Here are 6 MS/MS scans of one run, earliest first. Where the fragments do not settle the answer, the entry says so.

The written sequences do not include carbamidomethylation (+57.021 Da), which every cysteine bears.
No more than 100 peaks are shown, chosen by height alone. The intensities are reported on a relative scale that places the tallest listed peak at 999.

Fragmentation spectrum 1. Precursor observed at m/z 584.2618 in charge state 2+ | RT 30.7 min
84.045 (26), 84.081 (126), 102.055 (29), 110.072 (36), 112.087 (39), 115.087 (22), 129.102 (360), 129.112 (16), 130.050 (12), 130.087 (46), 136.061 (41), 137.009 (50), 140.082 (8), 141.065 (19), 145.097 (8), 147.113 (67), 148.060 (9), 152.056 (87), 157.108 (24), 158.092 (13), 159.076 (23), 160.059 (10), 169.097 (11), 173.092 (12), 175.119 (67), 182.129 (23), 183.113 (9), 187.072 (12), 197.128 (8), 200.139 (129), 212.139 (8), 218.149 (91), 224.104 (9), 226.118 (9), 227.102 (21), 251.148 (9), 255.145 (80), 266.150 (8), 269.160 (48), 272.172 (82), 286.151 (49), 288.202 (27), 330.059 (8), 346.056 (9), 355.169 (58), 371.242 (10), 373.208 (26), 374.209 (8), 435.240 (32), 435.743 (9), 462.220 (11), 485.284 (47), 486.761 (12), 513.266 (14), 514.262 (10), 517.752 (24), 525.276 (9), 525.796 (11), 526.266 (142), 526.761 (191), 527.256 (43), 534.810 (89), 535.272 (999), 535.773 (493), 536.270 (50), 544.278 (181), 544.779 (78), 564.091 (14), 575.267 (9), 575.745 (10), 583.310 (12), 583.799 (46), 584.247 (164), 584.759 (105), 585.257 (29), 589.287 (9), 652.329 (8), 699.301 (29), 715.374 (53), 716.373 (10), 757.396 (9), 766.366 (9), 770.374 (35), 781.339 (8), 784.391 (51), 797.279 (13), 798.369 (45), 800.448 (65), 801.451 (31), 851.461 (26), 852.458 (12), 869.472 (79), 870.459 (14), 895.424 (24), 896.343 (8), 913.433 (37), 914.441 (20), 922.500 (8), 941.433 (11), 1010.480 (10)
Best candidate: RES[Phospho]TENVPR (0.99)
Chemical formula: C43H75N16O20P; Cleavages seen: 6 of 8
Peaks accounted for: 84.045 = Imm-E-H2O, 102.055 = Imm-E, 112.087 = Imm-R-NH3, 129.112 = a1, 157.108 = y1-H2O, 158.092 = y1-NH3, 175.119 = y1, 197.128 = internal VP, 255.145 = y2-NH3, 272.172 = y2, 286.151 = b2, 355.169 = b3-H3PO4, 371.242 = y3, 485.284 = y4, 535.272 = prec-H3PO4(2+), 535.773 = prec-H3PO4(2+)+i, 536.270 = prec-H3PO4(2+)+2i, 575.745 = prec-NH3(2+), 699.301 = b6-H3PO4, 715.374 = y6, 716.373 = y6+i, 784.391 = y7-H3PO4, 797.279 = b6, 798.369 = b7-H3PO4, 895.424 = b8-H3PO4, 896.343 = b7, 913.433 = y8-H3PO4, 914.441 = y8-H3PO4+i

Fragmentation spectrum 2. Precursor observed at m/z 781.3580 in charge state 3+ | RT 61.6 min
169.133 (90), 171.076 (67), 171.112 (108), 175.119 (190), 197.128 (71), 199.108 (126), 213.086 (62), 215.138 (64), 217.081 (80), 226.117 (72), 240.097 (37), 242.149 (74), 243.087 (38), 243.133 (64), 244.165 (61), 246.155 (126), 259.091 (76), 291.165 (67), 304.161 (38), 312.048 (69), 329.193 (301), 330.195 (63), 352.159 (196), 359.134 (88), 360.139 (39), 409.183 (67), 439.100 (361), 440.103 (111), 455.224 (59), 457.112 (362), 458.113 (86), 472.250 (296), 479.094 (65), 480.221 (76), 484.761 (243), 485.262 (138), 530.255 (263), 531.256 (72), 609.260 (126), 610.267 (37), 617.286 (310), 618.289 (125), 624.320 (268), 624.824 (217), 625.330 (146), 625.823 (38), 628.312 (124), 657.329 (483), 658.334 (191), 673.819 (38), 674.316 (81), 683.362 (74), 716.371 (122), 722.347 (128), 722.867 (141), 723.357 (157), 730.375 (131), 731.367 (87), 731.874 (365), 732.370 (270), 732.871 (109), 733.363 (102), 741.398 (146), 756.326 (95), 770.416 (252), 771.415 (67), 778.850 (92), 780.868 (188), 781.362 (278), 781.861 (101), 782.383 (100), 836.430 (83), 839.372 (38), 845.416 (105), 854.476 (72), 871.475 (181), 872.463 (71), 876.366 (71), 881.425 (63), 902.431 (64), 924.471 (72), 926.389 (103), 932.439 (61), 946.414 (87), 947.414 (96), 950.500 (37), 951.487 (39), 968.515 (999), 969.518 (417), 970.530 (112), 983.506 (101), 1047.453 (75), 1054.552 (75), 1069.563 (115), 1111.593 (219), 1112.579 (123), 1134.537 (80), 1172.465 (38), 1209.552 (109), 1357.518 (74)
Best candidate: SSPVNNHSS[Phospho]PGQTPTLGQPEAR via the M+1 peak (0.50); else SSPVNNHS[Phospho]SPGQTPTLGQPEAR via the M+1 peak (0.15); else SSPVNN[Deamidated]HS[Phospho]SPGQTPTLGQPEAR (0.10); else SSPVN[Deamidated]NHS[Phospho]SPGQTPTLGQPEAR (0.05); else something else (0.20)
Peaks accounted for under the best match: 175.119 = y1, 246.155 = y2, 455.224 = y4-NH3, 472.250 = y4, 484.761 = y9(2+), 485.262 = y9(2+)+i, 657.329 = y6, 658.334 = y6+i, 770.416 = y7, 771.415 = y7+i, 950.500 = y9-H2O, 951.487 = y9-NH3, 968.515 = y9, 969.518 = y9+i, 970.530 = y9+2i, 1069.563 = y10

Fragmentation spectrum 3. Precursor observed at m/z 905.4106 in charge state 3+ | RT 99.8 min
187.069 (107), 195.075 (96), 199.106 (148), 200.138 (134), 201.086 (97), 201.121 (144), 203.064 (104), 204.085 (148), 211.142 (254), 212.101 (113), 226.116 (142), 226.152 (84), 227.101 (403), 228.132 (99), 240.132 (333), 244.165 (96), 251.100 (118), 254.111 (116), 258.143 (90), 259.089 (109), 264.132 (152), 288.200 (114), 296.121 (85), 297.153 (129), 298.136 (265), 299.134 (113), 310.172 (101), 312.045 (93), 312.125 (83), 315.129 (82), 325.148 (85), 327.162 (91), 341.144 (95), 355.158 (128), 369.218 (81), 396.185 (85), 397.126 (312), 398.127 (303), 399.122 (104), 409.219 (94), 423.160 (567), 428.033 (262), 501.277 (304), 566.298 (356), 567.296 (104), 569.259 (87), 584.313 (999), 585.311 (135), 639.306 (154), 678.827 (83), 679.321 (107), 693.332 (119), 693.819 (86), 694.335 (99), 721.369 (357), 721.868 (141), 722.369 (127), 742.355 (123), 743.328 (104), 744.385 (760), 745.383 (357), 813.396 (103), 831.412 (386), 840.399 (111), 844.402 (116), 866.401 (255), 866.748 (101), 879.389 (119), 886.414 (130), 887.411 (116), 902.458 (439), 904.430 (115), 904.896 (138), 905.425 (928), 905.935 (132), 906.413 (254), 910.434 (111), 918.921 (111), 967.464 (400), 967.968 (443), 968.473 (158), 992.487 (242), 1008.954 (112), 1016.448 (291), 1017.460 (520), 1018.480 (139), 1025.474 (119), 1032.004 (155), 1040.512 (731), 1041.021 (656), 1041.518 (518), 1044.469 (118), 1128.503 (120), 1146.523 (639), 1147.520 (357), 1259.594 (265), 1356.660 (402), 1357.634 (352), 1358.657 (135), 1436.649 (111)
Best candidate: ERSKT[Phospho]PPSNLS[Phospho]PIEDASPTEELR via the M+1 peak (0.70); else ERSKT[Phospho]PPS[Phospho]NLSPIEDASPTEELR via the M+1 peak (0.10); else ERS[Phospho]KTPPSNLS[Phospho]PIEDASPTEELR via the M+1 peak (0.05); else something else (0.15)
The fragments leave the site open.
Peaks accounted for under the best match: 288.200 = y2, 299.134 = internal PSN, 396.185 = internal PPSN, 501.277 = b4, 584.313 = b5-H3PO4, 678.827 = y12(2+), 744.385 = y6, 745.383 = y6+i, 813.396 = y7-H2O, 831.412 = y7, 902.458 = y8, 967.464 = y18-H3PO4(2+), 967.968 = y18-H3PO4(2+)+i, 968.473 = y18-H3PO4(2+)+2i, 1016.448 = y18(2+), 1017.460 = y9, 1128.503 = y10-H2O, 1146.523 = y10, 1147.520 = y10+i, 1259.594 = y11, 1356.660 = y12

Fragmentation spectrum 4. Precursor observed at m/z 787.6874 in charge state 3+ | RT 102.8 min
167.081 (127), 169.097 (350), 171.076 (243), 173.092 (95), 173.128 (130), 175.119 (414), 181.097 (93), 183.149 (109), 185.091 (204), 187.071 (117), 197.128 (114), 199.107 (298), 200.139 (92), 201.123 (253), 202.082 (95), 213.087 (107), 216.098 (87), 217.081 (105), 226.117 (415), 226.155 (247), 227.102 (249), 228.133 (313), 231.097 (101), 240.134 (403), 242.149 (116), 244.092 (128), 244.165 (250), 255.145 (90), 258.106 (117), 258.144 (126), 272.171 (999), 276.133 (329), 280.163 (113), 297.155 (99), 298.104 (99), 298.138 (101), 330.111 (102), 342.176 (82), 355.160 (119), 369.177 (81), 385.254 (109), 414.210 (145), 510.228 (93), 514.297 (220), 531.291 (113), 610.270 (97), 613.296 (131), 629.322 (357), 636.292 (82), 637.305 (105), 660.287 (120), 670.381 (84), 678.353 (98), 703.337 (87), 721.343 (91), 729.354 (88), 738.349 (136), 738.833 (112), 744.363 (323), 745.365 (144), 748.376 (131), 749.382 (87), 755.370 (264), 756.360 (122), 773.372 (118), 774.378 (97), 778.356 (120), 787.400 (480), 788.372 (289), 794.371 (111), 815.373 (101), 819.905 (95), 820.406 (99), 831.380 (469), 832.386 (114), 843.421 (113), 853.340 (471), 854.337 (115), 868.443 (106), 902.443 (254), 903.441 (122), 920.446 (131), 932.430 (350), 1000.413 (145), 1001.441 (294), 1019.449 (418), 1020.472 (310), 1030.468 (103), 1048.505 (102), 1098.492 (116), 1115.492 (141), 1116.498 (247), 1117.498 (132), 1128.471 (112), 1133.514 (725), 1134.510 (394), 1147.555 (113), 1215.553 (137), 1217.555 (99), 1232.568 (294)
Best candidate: KQSS[Phospho]NDLFQVNSTSDDEIPR via the M+1 peak (0.55); else KQS[Phospho]SNDLFQVNSTSDDEIPR via the M+1 peak (0.40)
The fragments leave the site open.
Peaks accounted for under the best match: 175.119 = y1, 200.139 = internal QV-CO, 202.082 = internal NS, 216.098 = internal QS, 228.133 = internal QV, 240.134 = b2-NH3, 255.145 = y2-NH3, 272.171 = y2, 276.133 = internal FQ, 342.176 = internal QVN, 385.254 = y3, 510.228 = y9(2+), 514.297 = y4, 629.322 = y5, 744.363 = y6, 745.365 = y6+i, 755.370 = b7-H3PO4, 831.380 = y7, 832.386 = y7+i, 853.340 = b7, 854.337 = b7+i, 902.443 = b8-H3PO4, 903.441 = b8-H3PO4+i, 932.430 = y8, 1000.413 = b8, 1001.441 = y9-H2O, 1019.449 = y9, 1115.492 = y10-H2O, 1116.498 = y10-H2O+i, 1117.498 = y10-H2O+2i, 1128.471 = b9, 1133.514 = y10, 1134.510 = y10+i, 1215.553 = y11-NH3, 1232.568 = y11

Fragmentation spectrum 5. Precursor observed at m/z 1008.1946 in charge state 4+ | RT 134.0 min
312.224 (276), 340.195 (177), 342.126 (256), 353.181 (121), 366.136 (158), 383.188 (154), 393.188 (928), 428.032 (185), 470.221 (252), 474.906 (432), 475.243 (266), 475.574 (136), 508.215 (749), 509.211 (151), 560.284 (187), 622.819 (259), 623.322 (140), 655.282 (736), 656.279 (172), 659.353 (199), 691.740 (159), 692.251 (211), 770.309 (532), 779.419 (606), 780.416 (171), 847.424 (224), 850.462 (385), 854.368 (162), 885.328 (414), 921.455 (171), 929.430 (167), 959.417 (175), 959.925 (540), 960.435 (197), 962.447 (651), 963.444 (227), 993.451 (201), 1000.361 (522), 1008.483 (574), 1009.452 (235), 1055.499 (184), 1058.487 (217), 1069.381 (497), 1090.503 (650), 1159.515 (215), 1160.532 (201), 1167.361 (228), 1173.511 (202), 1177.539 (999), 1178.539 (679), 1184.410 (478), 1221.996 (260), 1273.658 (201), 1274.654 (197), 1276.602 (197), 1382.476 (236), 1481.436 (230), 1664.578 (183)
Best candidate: LVVPNKGYSSLDQS[Phospho]PDEKPLVALDTDS[Phospho]DDDFDMSR via the M+1 peak (0.50); else LVVPNKGYSSLDQSPDEKPLVALDT[Phospho]DS[Phospho]DDDFDMSR via the M+1 peak (0.15); else LVVPNKGYS[Phospho]SLDQSPDEKPLVALDTDS[Phospho]DDDFDMSR via the M+1 peak (0.10); else LVVPNKGYSS[Phospho]LDQSPDEKPLVALDTDS[Phospho]DDDFDMSR via the M+1 peak (0.05); else something else (0.20)
The fragments leave the site open.
Peaks accounted for under the best match: 312.224 = b3, 340.195 = internal PNK, 342.126 = internal PDE, 393.188 = y3, 470.221 = internal PDEK, 508.215 = y4, 655.282 = y5, 770.309 = y6, 885.328 = y7, 1000.361 = y8, 1069.381 = y9-H3PO4, 1167.361 = y9, 1184.410 = y10-H3PO4, 1221.996 = y21-H2O(2+), 1273.658 = b12, 1274.654 = b12+i, 1481.436 = y12-NH3, 1664.578 = y14-H2O

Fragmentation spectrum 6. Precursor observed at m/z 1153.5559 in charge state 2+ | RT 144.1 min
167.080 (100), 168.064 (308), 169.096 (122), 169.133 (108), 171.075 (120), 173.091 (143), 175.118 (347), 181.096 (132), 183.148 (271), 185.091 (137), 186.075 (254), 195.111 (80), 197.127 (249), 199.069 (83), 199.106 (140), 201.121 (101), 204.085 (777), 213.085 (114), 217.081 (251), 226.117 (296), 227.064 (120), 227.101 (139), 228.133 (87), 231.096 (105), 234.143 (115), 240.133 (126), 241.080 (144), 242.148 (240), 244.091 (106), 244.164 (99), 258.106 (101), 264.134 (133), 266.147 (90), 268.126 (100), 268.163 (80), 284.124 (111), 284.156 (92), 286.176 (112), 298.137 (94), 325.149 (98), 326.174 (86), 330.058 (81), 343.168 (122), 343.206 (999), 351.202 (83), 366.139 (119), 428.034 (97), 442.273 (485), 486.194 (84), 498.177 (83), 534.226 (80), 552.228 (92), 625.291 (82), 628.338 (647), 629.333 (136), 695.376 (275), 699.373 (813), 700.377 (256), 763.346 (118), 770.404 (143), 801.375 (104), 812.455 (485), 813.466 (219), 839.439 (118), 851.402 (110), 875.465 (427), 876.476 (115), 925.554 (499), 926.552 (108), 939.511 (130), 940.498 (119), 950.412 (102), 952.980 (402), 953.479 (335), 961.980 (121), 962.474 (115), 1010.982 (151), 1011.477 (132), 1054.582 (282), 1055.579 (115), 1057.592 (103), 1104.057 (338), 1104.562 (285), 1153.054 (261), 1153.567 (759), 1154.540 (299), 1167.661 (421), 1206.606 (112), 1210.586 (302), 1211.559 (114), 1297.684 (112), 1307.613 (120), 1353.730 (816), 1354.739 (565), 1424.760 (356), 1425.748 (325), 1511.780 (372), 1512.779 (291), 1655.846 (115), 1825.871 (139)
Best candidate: TALPTS[Phospho]GSSAGELELLAGEVPAR (0.60); else TALPT[Phospho]SGSSAGELELLAGEVPAR (0.35)
The fragments leave the site open.
Peaks accounted for under the best match: 173.091 = b2, 175.118 = y1, 242.148 = internal LAG, 258.106 = internal AGE, 268.163 = b3-H2O, 286.176 = b3, 343.206 = y3, 442.273 = y4, 628.338 = y6, 699.373 = y7, 700.377 = y7+i, 812.455 = y8, 813.466 = y8+i, 961.980 = y20-H3PO4(2+), 962.474 = y20-H3PO4(2+)+i, 1010.982 = y20(2+), 1011.477 = y20(2+)+i, 1054.582 = y10, 1055.579 = y10+i, 1167.661 = y11, 1353.730 = y13, 1354.739 = y13+i, 1424.760 = y14, 1511.780 = y15, 1512.779 = y15+i, 1655.846 = y17

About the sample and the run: Species in the dataset: Macaca mulatta and Rattus norvegicus. Digestion of the proteins employed trypsin. Mass spectrometer: Q Exactive.